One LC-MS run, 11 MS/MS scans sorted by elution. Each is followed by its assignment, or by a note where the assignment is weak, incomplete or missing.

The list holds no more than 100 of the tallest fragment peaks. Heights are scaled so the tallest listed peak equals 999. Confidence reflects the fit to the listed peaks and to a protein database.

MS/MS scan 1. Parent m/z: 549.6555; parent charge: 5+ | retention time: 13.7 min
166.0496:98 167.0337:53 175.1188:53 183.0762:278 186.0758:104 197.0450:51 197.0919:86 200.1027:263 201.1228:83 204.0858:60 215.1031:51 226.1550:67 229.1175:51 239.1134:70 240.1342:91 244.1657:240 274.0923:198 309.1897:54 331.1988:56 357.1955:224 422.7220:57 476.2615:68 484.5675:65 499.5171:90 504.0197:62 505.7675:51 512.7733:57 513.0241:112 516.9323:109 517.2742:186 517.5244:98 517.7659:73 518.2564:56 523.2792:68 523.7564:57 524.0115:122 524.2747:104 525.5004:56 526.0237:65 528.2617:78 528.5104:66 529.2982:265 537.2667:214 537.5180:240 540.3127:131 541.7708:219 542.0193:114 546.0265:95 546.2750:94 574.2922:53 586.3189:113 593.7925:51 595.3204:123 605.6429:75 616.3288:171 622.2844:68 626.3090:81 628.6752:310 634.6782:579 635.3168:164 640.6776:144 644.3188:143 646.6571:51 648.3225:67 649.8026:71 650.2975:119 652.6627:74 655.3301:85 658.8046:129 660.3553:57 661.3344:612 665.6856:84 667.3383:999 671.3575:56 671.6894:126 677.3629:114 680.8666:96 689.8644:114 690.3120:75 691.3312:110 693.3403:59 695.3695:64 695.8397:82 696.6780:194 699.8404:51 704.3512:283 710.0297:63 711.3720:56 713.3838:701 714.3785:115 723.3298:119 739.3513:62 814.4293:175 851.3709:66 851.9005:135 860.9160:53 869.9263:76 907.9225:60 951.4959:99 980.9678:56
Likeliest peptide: unidentified

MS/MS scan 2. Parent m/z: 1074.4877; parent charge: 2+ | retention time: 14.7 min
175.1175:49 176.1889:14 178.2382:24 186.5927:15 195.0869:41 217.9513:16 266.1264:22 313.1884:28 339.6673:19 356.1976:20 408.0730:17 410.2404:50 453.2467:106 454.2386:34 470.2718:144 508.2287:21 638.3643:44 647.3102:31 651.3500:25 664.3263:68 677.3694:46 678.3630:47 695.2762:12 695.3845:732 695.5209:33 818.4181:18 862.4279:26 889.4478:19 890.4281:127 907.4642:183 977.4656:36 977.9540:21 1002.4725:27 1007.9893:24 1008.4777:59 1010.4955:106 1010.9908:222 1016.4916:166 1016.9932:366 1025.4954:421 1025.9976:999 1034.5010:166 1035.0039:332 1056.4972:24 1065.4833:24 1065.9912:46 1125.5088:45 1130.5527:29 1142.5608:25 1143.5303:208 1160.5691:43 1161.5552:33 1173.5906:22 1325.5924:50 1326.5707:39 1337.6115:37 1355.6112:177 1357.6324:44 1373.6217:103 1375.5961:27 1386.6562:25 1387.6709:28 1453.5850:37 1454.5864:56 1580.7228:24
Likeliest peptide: GHAGGQRPEPSS[+79.9663]PDGPAPPTR
Estimated confidence: more likely than not, 80%
Alternatives: GHAGGQRPEPS[+79.9663]SPDGPAPPTR - less likely, 15%
Localization is not certain.
Identified fragments, taking the likeliest candidate: 175.1175 (y(1)+) | 195.0869 (b(2)+) | 266.1264 (b(3)+) | 356.1976 (y(3)-NH3+) | 453.2467 (y(4)-NH3+) | 470.2718 (y(4)+) | 508.2287 (b(6)+) | 638.3643 (y(6)+) | 647.3102 (b(7)-NH3+) | 664.3263 (b(7)+) | 677.3694 (y(7)-H2O+) | 678.3630 (y(7)-NH3+) | 695.3845 (y(7)+) | 862.4279 (a(9)+) | 889.4478 (y(9)-H2O+) | 890.4281 (b(9)+) | 907.4642 (y(9)+) | 1025.4954 (precursor-H3PO4++) | 1025.9976 (precursor-H3PO4++ iso1) | 1056.4972 (b(11)-H2O+) | 1065.4833 (precursor-H2O++) | 1065.9912 (precursor-NH3++) | 1143.5303 (b(12)-H3PO4+) | 1160.5691 (y(12)-H3PO4+) | 1355.6112 (b(14)-H3PO4+) | 1386.6562 (y(14)-H3PO4+) | 1387.6709 (y(14)-H3PO4+ iso1) | 1453.5850 (b(14)+) | 1454.5864 (b(14)+ iso1) | 1580.7228 (b(17)-H3PO4+)

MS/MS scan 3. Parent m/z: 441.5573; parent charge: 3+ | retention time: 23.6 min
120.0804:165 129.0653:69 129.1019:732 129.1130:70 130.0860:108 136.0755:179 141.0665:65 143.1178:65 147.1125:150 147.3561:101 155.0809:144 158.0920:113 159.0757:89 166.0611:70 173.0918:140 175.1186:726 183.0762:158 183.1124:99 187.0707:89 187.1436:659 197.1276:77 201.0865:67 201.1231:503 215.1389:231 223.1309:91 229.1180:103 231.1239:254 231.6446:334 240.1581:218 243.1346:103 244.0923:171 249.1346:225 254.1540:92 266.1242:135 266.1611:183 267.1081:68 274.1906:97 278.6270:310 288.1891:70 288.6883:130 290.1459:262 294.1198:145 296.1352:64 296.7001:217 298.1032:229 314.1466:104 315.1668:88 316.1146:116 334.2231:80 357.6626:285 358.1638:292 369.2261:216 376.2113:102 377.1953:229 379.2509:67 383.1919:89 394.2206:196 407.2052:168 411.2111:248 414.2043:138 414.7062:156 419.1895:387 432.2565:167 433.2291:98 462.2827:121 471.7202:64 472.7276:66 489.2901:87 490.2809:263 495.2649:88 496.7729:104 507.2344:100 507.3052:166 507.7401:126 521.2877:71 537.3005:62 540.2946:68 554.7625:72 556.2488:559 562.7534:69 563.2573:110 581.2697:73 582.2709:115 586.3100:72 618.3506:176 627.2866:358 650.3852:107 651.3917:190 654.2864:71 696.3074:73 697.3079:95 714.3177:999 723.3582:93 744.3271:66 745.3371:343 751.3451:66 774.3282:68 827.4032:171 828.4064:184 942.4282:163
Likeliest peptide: none found
Some peaks fit a peptide that may have been co-isolated: KHQLLEADISAHEDR/4 at m/z 441.23, with 175.1186 (y(1)+) | 266.1611 (b(2)+) | 290.1459 (y(2)+) | 394.2206 (b(3)+) | 419.1895 (y(3)+) | 507.3052 (b(4)+) | 556.2488 (y(4)+) | 627.2866 (y(5)+) | 714.3177 (y(6)+) | 827.4032 (y(7)+) | 942.4282 (y(8)+)

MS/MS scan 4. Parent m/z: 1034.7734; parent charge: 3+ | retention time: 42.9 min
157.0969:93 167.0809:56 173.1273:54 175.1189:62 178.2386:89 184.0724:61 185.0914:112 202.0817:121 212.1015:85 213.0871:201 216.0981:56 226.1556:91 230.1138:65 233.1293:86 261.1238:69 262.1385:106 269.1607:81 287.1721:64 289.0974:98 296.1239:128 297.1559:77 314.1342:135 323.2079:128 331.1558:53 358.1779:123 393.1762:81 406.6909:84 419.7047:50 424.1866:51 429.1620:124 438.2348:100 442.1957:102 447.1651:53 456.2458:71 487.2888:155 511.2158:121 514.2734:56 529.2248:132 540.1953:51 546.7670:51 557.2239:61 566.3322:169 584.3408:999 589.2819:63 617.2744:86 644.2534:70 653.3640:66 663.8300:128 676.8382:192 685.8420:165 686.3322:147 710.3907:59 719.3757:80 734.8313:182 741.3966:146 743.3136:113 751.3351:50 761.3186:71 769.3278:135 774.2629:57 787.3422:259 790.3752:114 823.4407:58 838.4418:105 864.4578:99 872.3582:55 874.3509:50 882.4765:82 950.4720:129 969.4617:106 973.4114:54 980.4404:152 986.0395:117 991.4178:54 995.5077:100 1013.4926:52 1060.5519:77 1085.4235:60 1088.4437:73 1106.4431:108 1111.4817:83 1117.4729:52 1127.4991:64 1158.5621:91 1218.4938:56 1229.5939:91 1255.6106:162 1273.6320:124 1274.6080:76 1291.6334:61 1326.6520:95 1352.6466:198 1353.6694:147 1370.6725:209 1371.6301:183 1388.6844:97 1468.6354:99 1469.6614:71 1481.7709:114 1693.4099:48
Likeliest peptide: GGSLGC[+57.0215]QTETDPDTQSPPYMGATS[+79.9663]PPKDK
Estimated confidence: highly likely, 90%
Alternatives: n/a
Identified fragments: 184.0724 (b(3)-H2O+) | 202.0817 (b(3)+) | 212.1015 (int. GAT-H2O) | 230.1138 (int. GAT) | 262.1385 (y(2)+) | 296.1239 (int. TDP-H2O) | 297.1559 (b(4)-H2O+) | 314.1342 (int. TDP) | 323.2079 (int. PPK) | 358.1779 (int. PPY) | 429.1620 (int. TDPD) | 438.2348 (int. PPKD) | 447.1651 (int. GC[+57.0215]QT) | 487.2888 (y(4)+) | 529.2248 (int. PDTQS) | 566.3322 (y(5)-H2O+) | 584.3408 (y(5)+) | 617.2744 (int. PPYMGA) | 653.3640 (y(6)-H3PO4+) | 685.8420 (y(13)-H3PO4++) | 734.8313 (y(13)++) | 743.3136 (b(8)-H2O+) | 751.3351 (y(6)+) | 761.3186 (b(8)+) | 769.3278 (y(14)-H2O++) | 872.3582 (b(9)-H2O+) | 882.4765 (y(9)-H3PO4+) | 973.4114 (b(10)-H2O+) | 980.4404 (y(9)+) | 991.4178 (b(10)+) | 1013.4926 (y(10)-H3PO4+) | 1088.4437 (b(11)-H2O+) | 1106.4431 (b(11)+) | 1111.4817 (y(10)+) | 1273.6320 (y(12)-H3PO4+) | 1370.6725 (y(13)-H3PO4+) | 1468.6354 (y(13)+)

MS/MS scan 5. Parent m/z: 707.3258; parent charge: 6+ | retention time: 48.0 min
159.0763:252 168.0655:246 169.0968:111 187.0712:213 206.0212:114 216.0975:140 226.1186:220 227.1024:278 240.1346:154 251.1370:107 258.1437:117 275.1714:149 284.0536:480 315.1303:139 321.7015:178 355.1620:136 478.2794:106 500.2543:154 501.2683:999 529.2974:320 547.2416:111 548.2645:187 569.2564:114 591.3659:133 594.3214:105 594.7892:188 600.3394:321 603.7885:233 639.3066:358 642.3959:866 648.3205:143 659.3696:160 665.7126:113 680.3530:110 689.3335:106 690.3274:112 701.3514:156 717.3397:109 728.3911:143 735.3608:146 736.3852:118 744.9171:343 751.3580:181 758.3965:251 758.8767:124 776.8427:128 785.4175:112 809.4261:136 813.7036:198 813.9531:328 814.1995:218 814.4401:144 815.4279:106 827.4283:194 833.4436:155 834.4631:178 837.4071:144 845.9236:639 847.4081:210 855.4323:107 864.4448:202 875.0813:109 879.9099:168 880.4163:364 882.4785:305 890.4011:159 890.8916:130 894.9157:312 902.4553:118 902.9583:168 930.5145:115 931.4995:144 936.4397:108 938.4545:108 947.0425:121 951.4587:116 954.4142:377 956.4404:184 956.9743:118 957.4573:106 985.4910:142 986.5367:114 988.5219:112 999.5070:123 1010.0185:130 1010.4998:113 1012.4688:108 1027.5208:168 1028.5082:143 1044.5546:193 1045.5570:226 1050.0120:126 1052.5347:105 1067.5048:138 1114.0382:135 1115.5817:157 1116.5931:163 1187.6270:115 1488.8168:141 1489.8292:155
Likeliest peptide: QRPHESPC[+57.0215]TLAC[+57.0215]DTSGPEVSQIPC[+57.0215]RPQPQS[+79.9663]PLGSQEK
Estimated confidence: highly likely, 90%
Alternatives: n/a
Identified fragments: 251.1370 (b(4)-H2O++) | 258.1437 (y(2)-H2O+) | 501.2683 (b(4)-H2O+) | 547.2416 (b(9)++) | 548.2645 (y(5)+) | 594.7892 (b(10)-H2O++) | 603.7885 (b(10)++) | 639.3066 (b(11)++) | 648.3205 (b(5)+) | 717.3397 (b(6)-H2O+) | 735.3608 (b(6)+) | 758.3965 (y(7)+) | 776.8427 (b(13)++) | 827.4283 (y(8)-H3PO4+) | 845.9236 (y(15)-H3PO4++) | 894.9157 (y(15)++) | 902.4553 (y(16)-H3PO4++) | 902.9583 (y(16)-H3PO4++ iso1) | 951.4587 (y(16)++) | 1010.0185 (y(18)-H3PO4++) | 1052.5347 (y(10)-H3PO4+)
Likely interfering peptide: LGHGLLSGEYSKPALESGDGEQVPEQK/4 at m/z 707.11, with 275.1714 (y(2)+) | 478.2794 (b(5)+) | 591.3659 (b(6)+) | 600.3394 (y(5)+) | 728.3911 (y(6)+) | 1027.5208 (b(10)+)

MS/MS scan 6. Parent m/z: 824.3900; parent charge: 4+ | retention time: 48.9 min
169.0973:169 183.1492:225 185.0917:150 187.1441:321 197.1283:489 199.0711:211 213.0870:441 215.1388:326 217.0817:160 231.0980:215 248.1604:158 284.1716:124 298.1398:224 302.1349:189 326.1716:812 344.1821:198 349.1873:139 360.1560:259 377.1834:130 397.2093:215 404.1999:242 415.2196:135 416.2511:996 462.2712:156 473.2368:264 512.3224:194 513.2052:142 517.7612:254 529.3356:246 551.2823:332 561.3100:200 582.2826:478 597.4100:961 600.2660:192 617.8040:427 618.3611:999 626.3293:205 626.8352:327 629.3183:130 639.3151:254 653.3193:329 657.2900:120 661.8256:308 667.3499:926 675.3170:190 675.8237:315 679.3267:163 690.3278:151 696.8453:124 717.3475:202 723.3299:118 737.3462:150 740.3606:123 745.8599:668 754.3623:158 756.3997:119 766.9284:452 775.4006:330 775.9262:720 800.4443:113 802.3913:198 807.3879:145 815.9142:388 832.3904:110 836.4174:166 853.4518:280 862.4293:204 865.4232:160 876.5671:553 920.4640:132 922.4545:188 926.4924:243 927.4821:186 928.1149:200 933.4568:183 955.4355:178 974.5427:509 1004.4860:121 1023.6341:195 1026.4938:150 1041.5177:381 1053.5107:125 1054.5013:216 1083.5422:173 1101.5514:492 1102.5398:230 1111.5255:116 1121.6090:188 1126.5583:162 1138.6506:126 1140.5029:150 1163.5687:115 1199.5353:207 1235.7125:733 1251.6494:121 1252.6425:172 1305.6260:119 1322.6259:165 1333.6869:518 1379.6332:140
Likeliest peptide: RQQHEQLNEAAQGILTGPGDMS[+79.9663]PSASQVHK
Estimated confidence: almost certain, 98%
Alternatives: n/a
Identified fragments: 284.1716 (y(2)+) | 404.1999 (b(6)++) | 517.7612 (b(8)++) | 582.2826 (b(9)++) | 617.8040 (b(10)++) | 653.3193 (b(11)++) | 679.3267 (b(5)+) | 690.3278 (y(14)-H3PO4++) | 717.3475 (b(12)++) | 737.3462 (b(13)-NH3++) | 745.8599 (b(13)++) | 756.3997 (y(7)+) | 802.3913 (b(14)++) | 807.3879 (b(6)+) | 836.4174 (y(8)-NH3+) | 853.4518 (y(8)+) | 920.4640 (b(7)+) | 1053.5107 (y(10)-H3PO4+) | 1163.5687 (b(9)+) | 1305.6260 (b(11)+) | 1322.6259 (y(13)-H3PO4+) | 1379.6332 (y(14)-H3PO4+)

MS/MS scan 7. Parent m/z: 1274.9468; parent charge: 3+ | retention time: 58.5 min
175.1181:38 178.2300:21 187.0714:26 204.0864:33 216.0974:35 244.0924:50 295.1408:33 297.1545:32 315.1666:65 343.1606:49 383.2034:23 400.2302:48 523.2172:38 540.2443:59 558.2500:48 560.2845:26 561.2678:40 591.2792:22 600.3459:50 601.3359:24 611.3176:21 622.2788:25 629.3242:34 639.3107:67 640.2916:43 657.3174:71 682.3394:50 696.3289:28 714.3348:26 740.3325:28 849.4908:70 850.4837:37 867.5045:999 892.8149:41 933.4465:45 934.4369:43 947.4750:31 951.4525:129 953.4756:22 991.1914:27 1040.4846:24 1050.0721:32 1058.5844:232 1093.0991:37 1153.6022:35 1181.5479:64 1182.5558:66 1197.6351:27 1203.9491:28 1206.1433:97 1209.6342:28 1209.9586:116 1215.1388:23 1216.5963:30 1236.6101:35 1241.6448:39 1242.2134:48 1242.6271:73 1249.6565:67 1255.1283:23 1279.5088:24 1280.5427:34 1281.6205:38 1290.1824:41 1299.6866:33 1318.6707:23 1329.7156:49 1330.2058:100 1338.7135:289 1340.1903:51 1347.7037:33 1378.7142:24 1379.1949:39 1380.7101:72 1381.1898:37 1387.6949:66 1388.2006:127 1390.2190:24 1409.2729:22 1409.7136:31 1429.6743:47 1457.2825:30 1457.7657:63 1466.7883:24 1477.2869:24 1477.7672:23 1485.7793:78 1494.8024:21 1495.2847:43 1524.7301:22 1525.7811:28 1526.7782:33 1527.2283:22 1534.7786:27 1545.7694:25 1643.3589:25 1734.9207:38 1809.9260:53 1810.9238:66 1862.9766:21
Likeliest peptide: GEGVSQVGPGT[+79.9663]PPAPES[+79.9663]PRKPISGVQGNDPGISLPQR
Estimated confidence: almost certain, 99%
Alternatives: n/a
Identified fragments: 175.1181 (y(1)+) | 187.0714 (b(2)+) | 216.0974 (a(3)+) | 244.0924 (b(3)+) | 315.1666 (a(4)+) | 343.1606 (b(4)+) | 383.2034 (y(3)-NH3+) | 400.2302 (y(3)+) | 540.2443 (b(6)-H2O+) | 558.2500 (b(6)+) | 600.3459 (y(5)+) | 629.3242 (a(7)+) | 639.3107 (b(7)-H2O+) | 640.2916 (b(7)-NH3+) | 657.3174 (b(7)+) | 696.3289 (b(8)-H2O+) | 714.3348 (b(8)+) | 849.4908 (y(8)-H2O+) | 850.4837 (y(8)-NH3+) | 867.5045 (y(8)+) | 951.4525 (b(11)-H3PO4+) | 1050.0721 (y(20)-NH3++) | 1058.5844 (y(20)++) | 1093.0991 (y(21)-H3PO4++) | 1153.6022 (y(11)+) | 1206.1433 (y(23)-H3PO4++) | 1216.5963 (b(14)-H3PO4+) | 1241.6448 (y(24)-H3PO4++) | 1255.1283 (y(23)++) | 1290.1824 (y(25)-H3PO4++) | 1338.7135 (y(26)-H3PO4++) | 1378.7142 (y(26)-H2O++) | 1379.1949 (y(26)-NH3++) | 1380.7101 (y(13)+) | 1387.6949 (y(26)++) | 1388.2006 (y(26)++ iso1) | 1429.6743 (b(29)-H3PO4++) | 1534.7786 (y(30)-H3PO4++) | 1734.9207 (y(17)+)

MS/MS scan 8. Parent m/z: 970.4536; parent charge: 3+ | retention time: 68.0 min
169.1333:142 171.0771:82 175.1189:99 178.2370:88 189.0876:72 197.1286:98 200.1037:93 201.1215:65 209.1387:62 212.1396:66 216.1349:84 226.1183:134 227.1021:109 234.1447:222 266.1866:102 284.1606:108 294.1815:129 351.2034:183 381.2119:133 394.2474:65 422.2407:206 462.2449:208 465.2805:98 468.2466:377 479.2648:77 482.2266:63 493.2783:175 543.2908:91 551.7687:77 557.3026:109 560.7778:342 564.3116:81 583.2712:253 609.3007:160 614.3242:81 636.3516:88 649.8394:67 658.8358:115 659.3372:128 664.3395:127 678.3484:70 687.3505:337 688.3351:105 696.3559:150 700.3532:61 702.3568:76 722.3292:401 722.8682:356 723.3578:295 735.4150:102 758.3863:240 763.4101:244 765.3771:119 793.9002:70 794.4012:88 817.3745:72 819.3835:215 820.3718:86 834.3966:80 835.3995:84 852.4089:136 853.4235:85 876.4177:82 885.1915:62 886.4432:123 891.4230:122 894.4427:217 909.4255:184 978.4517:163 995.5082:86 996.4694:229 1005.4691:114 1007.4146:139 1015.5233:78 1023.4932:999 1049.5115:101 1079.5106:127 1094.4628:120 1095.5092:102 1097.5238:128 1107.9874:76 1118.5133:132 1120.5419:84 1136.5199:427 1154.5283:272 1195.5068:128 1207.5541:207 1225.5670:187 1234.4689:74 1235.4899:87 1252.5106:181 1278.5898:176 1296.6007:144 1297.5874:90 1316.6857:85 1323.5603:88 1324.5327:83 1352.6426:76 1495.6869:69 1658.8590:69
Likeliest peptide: TSLPQHVMEPPVGAAAAGTSGSS[+79.9663]LDSFSK
Estimated confidence: highly likely, 85%
Alternatives: TSLPQHVMEPPVGAAAAGTSGS[+79.9663]SLDSFSK - less likely, 10%
Localization is not certain.
Identified fragments, taking the likeliest candidate: 169.1333 (int. PV-CO) | 171.0771 (b(2)-H2O+) | 189.0876 (b(2)+) | 197.1286 (int. PV) | 200.1037 (int. GAA) | 201.1215 (int. SL) | 216.1349 (y(2)-H2O+) | 226.1183 (int. PQ) | 227.1021 (int. EP) | 234.1447 (y(2)+) | 284.1606 (b(3)-H2O+) | 294.1815 (int. PPV) | 351.2034 (int. PPVG) | 381.2119 (y(3)+) | 422.2407 (int. PPVGA) | 462.2449 (int. PQHV) | 468.2466 (y(4)+) | 493.2783 (int. PPVGAA) | 551.7687 (b(10)-H2O++) | 560.7778 (b(10)++) | 583.2712 (y(5)+) | 609.3007 (b(11)++) | 649.8394 (b(12)-H2O++) | 658.8358 (b(12)++) | 659.3372 (b(12)++ iso1) | 664.3395 (b(6)+) | 678.3484 (y(6)-H2O+) | 687.3505 (b(13)++) | 696.3559 (y(6)+) | 722.3292 (int. PQHVME) | 722.8682 (b(14)++) | 735.4150 (a(7)+) | 758.3863 (b(15)++) | 763.4101 (b(7)+) | 765.3771 (y(7)-H3PO4+) | 793.9002 (b(16)++) | 794.4012 (b(16)++ iso1) | 852.4089 (y(8)-H3PO4+) | 894.4427 (b(8)+) | 909.4255 (y(9)-H3PO4+) | 996.4694 (y(10)-H3PO4+) | 1005.4691 (b(9)-H2O+) | 1007.4146 (y(9)+) | 1023.4932 (b(9)+) | 1097.5238 (y(11)-H3PO4+) | 1120.5419 (b(10)+) | 1154.5283 (y(12)-H3PO4+) | 1195.5068 (y(11)+) | 1225.5670 (y(13)-H3PO4+) | 1235.4899 (y(12)-NH3+) | 1252.5106 (y(12)+) | 1296.6007 (y(14)-H3PO4+) | 1316.6857 (b(12)+) | 1323.5603 (y(13)+) | 1352.6426 (y(27)-NH3++) | 1495.6869 (y(17)-H3PO4+)

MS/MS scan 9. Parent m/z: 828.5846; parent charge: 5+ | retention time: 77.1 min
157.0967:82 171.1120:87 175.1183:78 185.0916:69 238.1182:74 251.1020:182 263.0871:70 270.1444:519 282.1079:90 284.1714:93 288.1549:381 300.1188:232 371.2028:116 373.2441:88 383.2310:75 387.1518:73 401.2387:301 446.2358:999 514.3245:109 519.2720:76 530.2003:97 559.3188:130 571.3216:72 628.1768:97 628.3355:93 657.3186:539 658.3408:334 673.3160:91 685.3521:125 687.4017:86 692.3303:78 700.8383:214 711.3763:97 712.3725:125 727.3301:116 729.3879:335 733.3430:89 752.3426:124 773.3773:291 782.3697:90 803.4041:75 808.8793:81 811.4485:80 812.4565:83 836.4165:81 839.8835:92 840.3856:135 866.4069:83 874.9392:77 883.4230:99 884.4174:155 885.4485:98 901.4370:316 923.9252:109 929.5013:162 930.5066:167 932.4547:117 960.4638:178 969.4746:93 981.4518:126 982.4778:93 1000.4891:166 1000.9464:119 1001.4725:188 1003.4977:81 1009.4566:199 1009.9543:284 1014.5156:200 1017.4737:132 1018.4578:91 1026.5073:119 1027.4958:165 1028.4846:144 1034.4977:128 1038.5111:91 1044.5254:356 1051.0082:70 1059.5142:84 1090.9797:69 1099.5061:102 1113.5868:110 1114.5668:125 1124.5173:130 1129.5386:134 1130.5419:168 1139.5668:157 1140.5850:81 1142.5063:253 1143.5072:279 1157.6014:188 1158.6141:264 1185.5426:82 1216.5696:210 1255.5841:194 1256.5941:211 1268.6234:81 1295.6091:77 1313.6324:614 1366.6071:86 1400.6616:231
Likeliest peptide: QS[+79.9663]PDHPTLGASVLHITENGPTEVDYSPSDIQDSSLSHK
Estimated confidence: more likely than not, 80%
Alternatives: QSPDHPT[+79.9663]LGASVLHITENGPTEVDYSPSDIQDSSLSHK - less likely, 5%
Localization is not certain.
Identified fragments, taking the likeliest candidate: 270.1444 (int. SSL-H2O) | 282.1079 (int. PSD-H2O) | 284.1714 (y(2)+) | 288.1549 (int. SSL) | 300.1188 (int. PSD) | 371.2028 (y(3)+) | 387.1518 (int. SPSD) | 571.3216 (y(5)+) | 628.1768 (b(5)-NH3+) | 657.3186 (y(12)++) | 658.3408 (y(6)+) | 692.3303 (b(13)++) | 700.8383 (y(13)++) | 752.3426 (b(14)-NH3++) | 773.3773 (y(7)+) | 782.3697 (y(14)++) | 808.8793 (b(15)-NH3++) | 839.8835 (y(15)++) | 840.3856 (y(15)++ iso1) | 883.4230 (y(8)-H2O+) | 884.4174 (y(8)-NH3+) | 901.4370 (y(8)+) | 923.9252 (b(17)-NH3++) | 1009.4566 (b(19)-NH3++) | 1009.9543 (b(19)-NH3++ iso1) | 1014.5156 (y(9)+) | 1129.5386 (y(10)+) | 1130.5419 (y(10)+ iso1) | 1216.5696 (y(11)+) | 1295.6091 (y(12)-H2O+) | 1313.6324 (y(12)+) | 1366.6071 (b(13)-NH3+) | 1400.6616 (y(13)+)

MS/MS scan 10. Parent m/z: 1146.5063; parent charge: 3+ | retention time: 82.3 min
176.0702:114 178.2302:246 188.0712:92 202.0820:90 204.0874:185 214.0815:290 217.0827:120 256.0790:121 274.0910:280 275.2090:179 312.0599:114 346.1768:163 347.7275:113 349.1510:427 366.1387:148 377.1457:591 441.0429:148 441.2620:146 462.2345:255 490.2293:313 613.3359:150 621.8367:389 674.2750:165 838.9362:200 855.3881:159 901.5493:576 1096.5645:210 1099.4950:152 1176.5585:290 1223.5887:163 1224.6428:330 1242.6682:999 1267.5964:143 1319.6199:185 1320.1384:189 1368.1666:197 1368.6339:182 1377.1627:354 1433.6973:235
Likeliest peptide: SGS[+79.9663]YLNSSINSAWSEHS[+79.9663]LDPEDIRDELKK
Estimated confidence: about even, 55%
Alternatives: S[+79.9663]GSYLNSSINSAWSEHS[+79.9663]LDPEDIRDELKK - less likely, 20%
Localization is not certain.
Identified fragments, taking the likeliest candidate: 202.0820 (int. NS) | 214.0815 (b(3)-H3PO4+) | 217.0827 (int. SE) | 275.2090 (y(2)+) | 312.0599 (b(3)+) | 377.1457 (b(4)-H3PO4+) | 490.2293 (b(5)-H3PO4+) | 621.8367 (y(10)++) | 838.9362 (y(14)-H3PO4++) | 901.5493 (y(7)+) | 1242.6682 (y(10)+) | 1368.6339 (y(23)++)

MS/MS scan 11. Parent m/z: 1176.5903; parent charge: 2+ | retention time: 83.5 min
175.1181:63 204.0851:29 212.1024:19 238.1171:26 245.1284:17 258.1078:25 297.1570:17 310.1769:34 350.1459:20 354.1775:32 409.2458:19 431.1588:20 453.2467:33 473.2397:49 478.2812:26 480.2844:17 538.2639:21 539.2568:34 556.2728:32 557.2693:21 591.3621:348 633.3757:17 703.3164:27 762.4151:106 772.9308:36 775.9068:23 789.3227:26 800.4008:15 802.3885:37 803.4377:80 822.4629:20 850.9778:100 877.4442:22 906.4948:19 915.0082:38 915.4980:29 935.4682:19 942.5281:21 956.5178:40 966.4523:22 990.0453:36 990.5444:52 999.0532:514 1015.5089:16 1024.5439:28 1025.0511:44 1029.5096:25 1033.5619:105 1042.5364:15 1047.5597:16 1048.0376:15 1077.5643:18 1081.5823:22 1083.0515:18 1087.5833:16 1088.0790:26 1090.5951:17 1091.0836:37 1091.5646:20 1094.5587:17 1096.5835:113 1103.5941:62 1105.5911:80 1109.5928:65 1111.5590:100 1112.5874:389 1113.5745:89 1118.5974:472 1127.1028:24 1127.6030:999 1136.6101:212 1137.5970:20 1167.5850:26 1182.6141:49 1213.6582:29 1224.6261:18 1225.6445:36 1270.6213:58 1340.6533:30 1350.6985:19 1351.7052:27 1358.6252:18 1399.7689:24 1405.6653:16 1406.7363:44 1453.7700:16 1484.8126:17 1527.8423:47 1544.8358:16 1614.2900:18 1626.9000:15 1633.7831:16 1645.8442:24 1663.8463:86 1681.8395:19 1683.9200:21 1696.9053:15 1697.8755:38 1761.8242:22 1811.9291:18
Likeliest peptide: TSS[+79.9663]PAQGVGASVSALRPDLGFVR
Estimated confidence: almost certain, 98%
Alternatives: n/a
Identified fragments: 175.1181 (y(1)+) | 258.1078 (b(3)-H3PO4+) | 297.1570 (int. PAQ) | 354.1775 (int. PAQG) | 453.2467 (int. PAQGV) | 478.2812 (y(4)+) | 591.3621 (y(5)+) | 772.9308 (y(15)++) | 803.4377 (y(7)+) | 822.4629 (y(16)++) | 850.9778 (y(17)++) | 906.4948 (y(18)-NH3++) | 915.0082 (y(18)++) | 942.5281 (y(8)-NH3+) | 966.4523 (b(20)++) | 990.0453 (y(20)-H2O++) | 990.5444 (y(20)-NH3++) | 999.0532 (y(20)++) | 1033.5619 (y(21)-H3PO4++) | 1111.5590 (b(13)-H3PO4+) | 1127.6030 (precursor-H3PO4++) | 1167.5850 (precursor-H2O++) | 1213.6582 (y(11)-NH3+) | 1399.7689 (y(13)-NH3+) | 1527.8423 (y(15)-NH3+) | 1544.8358 (y(15)+) | 1626.9000 (y(16)-NH3+) | 1663.8463 (b(18)-H3PO4+) | 1683.9200 (y(17)-NH3+) | 1761.8242 (b(18)+)

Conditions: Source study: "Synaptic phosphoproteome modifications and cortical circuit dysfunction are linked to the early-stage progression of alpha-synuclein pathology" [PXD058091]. Organism(s): Mus musculus. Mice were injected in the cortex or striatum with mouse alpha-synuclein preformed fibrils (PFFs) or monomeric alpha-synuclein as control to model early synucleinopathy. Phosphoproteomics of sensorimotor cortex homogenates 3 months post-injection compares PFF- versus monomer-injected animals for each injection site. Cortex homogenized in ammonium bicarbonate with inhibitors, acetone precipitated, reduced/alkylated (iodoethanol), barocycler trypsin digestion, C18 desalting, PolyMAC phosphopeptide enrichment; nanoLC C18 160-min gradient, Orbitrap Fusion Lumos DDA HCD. Recorded for this sample: strain: C57; material: sensorimotor cortex homogenate; treatment: alpha-synuclein preformed fibrils; time: 3 months post-injection; extract: phosphopeptide enrichment (PolyMAC). Proteins were subjected to digestion with trypsin. Fragment spectra were generated by HCD and measured on Orbitrap Fusion Lumos.